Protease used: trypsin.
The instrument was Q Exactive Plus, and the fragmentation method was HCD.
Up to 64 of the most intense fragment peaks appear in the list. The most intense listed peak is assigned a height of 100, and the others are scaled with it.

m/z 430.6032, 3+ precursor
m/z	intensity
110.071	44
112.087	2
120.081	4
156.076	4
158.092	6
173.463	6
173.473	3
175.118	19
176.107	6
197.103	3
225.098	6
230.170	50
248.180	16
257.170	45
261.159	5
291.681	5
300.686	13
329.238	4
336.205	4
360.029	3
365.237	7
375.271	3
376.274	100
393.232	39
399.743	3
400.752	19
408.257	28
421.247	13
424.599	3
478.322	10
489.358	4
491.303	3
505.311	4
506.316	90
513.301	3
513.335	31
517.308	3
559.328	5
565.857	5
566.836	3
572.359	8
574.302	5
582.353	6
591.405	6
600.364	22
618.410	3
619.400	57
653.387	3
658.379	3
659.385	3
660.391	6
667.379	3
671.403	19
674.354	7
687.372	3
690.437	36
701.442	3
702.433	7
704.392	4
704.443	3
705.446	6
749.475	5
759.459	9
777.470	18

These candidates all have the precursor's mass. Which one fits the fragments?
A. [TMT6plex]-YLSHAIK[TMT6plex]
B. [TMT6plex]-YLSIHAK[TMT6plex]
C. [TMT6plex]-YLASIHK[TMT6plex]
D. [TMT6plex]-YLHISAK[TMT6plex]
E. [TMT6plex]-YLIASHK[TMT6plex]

Option E, [TMT6plex]-YLIASHK[TMT6plex].

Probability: 0.99
Peak assignments:
ion	m/z
y1	376.274
y2	513.335
y2++	257.170
y3	600.364
y3++	300.686
y4	671.403
y4++	336.205
b1	393.232
b2	506.316
b3	619.400
b4	690.437
b5	777.470
y3-H2O	582.353
y3-H2O++	291.681
y4-H2O	653.387
b5-H2O	759.459
a1	365.237
a2	478.322
a3	591.405
a5	749.475
precursor-H2O+++	424.599
internal SH-CO	197.103
internal SH	225.098
immonium H	110.071
whole tag	230.170